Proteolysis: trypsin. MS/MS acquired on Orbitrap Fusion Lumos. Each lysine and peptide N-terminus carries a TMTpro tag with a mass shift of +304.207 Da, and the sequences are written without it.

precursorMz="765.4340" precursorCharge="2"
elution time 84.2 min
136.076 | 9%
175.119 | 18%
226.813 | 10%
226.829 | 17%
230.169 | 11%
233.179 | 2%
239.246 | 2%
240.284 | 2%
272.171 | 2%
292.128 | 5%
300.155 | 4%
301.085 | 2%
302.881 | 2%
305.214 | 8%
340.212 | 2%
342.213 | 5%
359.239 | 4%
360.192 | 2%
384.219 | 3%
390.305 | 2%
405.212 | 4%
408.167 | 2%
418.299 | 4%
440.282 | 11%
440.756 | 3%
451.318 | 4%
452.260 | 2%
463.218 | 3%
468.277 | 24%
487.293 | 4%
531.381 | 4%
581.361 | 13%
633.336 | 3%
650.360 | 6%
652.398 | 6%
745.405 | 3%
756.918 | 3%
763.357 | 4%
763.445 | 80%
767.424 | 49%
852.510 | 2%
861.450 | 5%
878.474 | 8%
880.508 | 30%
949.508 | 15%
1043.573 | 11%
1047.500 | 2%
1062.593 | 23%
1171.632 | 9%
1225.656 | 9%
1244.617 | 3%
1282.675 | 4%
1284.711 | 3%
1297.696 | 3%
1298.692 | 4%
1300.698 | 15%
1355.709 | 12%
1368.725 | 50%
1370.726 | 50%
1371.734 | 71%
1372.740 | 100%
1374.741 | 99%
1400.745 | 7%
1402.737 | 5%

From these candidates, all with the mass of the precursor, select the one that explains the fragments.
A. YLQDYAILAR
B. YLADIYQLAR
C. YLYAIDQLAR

Option B. Matched fragment ions of the b and y series: 8 for A, 16 for B and 10 for C.

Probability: 0.99
Peak annotations:
136.08 → Y immonium
175.12 → y1
300.16 → internal LAD
305.21 → tag ion
342.21 → y3-NH3
359.24 → y3
405.21 → internal IYQ
440.28 → a1
463.22 → internal ADIY
468.28 → b1
487.29 → y4
581.36 → b2
633.34 → y5-NH3
650.36 → y5
652.40 → b3
756.92 → parent-NH3++
763.45 → y6
767.42 → b4
852.51 → a5
861.45 → y7-NH3
878.47 → y7
880.51 → b5
949.51 → y8
1043.57 → b6
1062.59 → y9
1171.63 → b7
1284.71 → b8